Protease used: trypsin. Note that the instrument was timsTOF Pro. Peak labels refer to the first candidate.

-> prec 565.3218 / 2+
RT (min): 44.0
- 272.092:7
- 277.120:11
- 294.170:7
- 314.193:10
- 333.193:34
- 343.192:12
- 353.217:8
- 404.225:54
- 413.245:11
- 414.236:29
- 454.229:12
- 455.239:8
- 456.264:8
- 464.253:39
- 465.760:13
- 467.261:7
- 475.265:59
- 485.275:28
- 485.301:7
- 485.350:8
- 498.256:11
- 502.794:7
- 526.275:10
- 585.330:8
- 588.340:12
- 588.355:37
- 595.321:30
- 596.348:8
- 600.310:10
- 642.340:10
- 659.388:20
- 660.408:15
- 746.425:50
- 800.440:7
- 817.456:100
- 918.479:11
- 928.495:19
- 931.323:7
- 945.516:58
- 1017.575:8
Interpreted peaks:
  333.19 y2+
  404.23 y3+
  454.23 b5-NH3+
  464.25 y9-H2O++
  475.27 y4+
  588.36 y5+
  659.39 y6+
  746.43 y7+
  800.44 y8-NH3+
  817.46 y8+
  928.50 y9-NH3+
  945.52 y9+
Top candidate: ALQASALAAWK
Match confidence: secure
Elemental formula: C52H84N14O14
Theoretical neutral mass: 1128.6291 Da
Precursor error: -0.1 ppm
Explained intensity: 60%
Bond coverage: 8 of 10
Precursor neutral mass: 1128.629 Da